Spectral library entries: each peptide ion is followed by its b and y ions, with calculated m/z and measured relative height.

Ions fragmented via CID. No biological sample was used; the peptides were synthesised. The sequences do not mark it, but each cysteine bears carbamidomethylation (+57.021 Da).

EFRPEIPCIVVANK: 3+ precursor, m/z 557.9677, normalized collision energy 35
216.134=0.1(y4++) 261.156=0.8(y2+) 265.640=0.8(b4++) 265.668=0.8(y5++) 277.118=0.1(b2+) 322.211=1.1(y6++) 330.161=0.1(b5++) 332.193=2.4(y3+)
386.703=2.1(b6++) 402.226=0.1(y7++) 431.261=5.7(y4+) 433.219=0.5(b3+) 435.229=1.5(b7++) 450.752=100.0(y8++) 507.294=1.2(y9++) 515.245=2.9(b8++)
530.272=12.0(b4+) 530.330=12.0(y5+) 571.787=4.6(b9++) 571.816=4.6(y10++) 620.342=0.5(y11++) 621.321=3.6(b10++) 643.414=6.1(y6+) 659.315=1.2(b5+)
670.855=1.0(b11++) 698.392=1.3(y12++) 763.395=0.8(b13++) 772.399=16.8(b6+) 803.444=2.4(y7+) 869.452=0.1(b7+) 900.497=10.0(y8+) 1013.581=0.1(y9+)
1029.482=0.6(b8+) 1142.566=0.2(b9+) 1142.624=0.2(y10+) 1241.635=0.1(b10+)

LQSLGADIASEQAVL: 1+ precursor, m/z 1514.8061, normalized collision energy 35
430.266=0.1(y4+) 442.266=0.4(b4+) 499.287=0.2(b5+) 559.309=0.7(y5+) 570.325=0.3(b6+) 646.341=0.4(y6+) 685.352=2.5(b7+) 717.378=1.2(y7+)
798.436=4.6(b8+) 830.462=3.4(y8+) 869.473=8.2(b9+) 945.489=1.0(y9+) 956.505=6.4(b10+) 1016.526=0.4(y10+) 1073.547=3.1(y11+) 1085.547=11.0(b11+)
1186.631=3.8(y12+) 1213.606=16.6(b12+) 1273.663=11.1(y13+) 1284.643=36.3(b13+) 1383.711=100.0(b14+) 1401.722=0.5(y14+)

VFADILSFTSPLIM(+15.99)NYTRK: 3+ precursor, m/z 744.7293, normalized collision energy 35
247.144=5.4(b2+) 284.166=0.1(y4++) 303.214=0.1(y2+) 318.181=2.2(b3+) 404.262=0.2(y3+) 414.705=0.2(y6++) 433.208=5.0(b4+) 471.247=0.1(y7++)
546.292=11.7(b5+) 567.325=0.4(y4+) 576.316=5.2(y9++) 619.832=14.2(y10++) 659.376=12.7(b6+) 670.356=20.9(y11++) 681.368=0.6(y5+) 787.406=73.0(y13++)
828.403=0.6(y6+) 843.948=100.0(y14++) 893.477=3.4(b8+) 900.490=19.2(y15++) 941.487=0.5(y7+) 958.003=33.0(y16++) 994.524=36.4(b9+) 1043.537=0.2(b18++)
1054.571=0.1(y8+) 1081.556=0.1(b10+) 1151.624=0.8(y9+) 1178.609=0.1(b11+) 1238.656=0.3(y10+) 1291.693=0.1(b12+)

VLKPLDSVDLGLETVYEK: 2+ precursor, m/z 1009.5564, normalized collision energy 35
341.255=1.5(b3+) 438.307=1.0(b4+) 439.219=9.1(y3+) 484.277=1.4(b9++) 526.287=1.7(y9++) 538.287=3.1(y4+) 551.392=2.3(b5+) 569.329=1.0(b11++)
633.335=1.7(y11++) 639.335=11.5(y5+) 666.419=15.7(b6+) 690.393=1.9(b13++) 734.364=3.5(y13++) 753.451=3.6(b7+) 768.377=11.0(y6+) 790.451=1.8(b15++)
839.433=15.8(y15++) 852.519=100.0(b8+) 871.982=3.6(b16++) 881.461=11.7(y7+) 903.480=60.4(y16++) 936.504=4.5(b17++) 938.483=19.0(y8+) 960.022=4.7(y17++)
967.546=21.9(b9+) 1051.567=26.2(y9+) 1080.630=6.5(b10+) 1137.651=1.5(b11+) 1166.594=44.0(y10+) 1250.735=5.6(b12+) 1265.662=6.3(y11+) 1352.694=29.5(y12+)
1379.778=3.5(b13+) 1467.721=9.1(y13+) 1480.826=1.6(b14+) 1579.894=10.2(b15+) 1580.805=9.4(y14+) 1677.858=73.4(y15+) 1742.958=1.0(b16+) 1872.000=2.4(b17+)
1919.037=0.1(y17+)

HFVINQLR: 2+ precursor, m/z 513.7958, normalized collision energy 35
175.119=3.6(y1+) 249.147=0.6(b4++) 285.135=53.7(b2+) 288.203=1.8(y2+) 322.198=0.4(y5++) 370.198=0.3(b6++) 384.203=10.3(b3+) 416.262=2.0(y3+)
445.266=2.5(y7++) 497.287=5.5(b4+) 530.305=9.7(y4+) 611.330=1.0(b5+) 643.389=35.5(y5+) 739.389=2.0(b6+) 742.457=100.0(y6+) 852.473=3.7(b7+)
889.525=41.3(y7+)